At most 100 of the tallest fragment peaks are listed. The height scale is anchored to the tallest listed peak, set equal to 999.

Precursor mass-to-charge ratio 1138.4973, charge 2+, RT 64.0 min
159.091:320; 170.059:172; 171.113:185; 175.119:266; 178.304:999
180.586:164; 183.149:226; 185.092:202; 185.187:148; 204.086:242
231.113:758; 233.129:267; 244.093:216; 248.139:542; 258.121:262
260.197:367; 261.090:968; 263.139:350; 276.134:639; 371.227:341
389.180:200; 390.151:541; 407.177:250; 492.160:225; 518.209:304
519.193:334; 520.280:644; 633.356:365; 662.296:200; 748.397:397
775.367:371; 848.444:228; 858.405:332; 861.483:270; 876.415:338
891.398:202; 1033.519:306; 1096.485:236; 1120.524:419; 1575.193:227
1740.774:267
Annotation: 260.197 is y2 +LK | 520.280 is y4 +ME | 633.356 is y5 +I | 748.397 is y6 +D | 861.483 is y7 +I | 1033.519 is y9 +GD | 1740.774 is y15 | 276.134 is b2 +QF | 407.177 is b3 +M | 371.227 is y3-18 | 258.121 is b2-18 | 390.151 is b3-17 | 518.209 is b4-18 | 519.193 is b4-17 | 248.139 is a2 | 261.090 is int. ME
What it could be: {"QFMEFDEDNSGDIDIMELK": 0.99}
Monoisotopic mass: 2274.9661 Da
Intensity explained: 48%
Cleavages seen: 9 of 18
Observed mass: 2274.980 Da
Order not fixed by the main ion series: Q1-F2, F5-S10, G11-D12, M16-E17, L18-K19

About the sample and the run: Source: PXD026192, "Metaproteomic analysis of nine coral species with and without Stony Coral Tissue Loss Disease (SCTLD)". Recorded for this sample: organism: Meandrina meandrites; material: coral nubbin (tissue with skeleton). Protein digestion was performed with trypsin. Run on Orbitrap Fusion Lumos.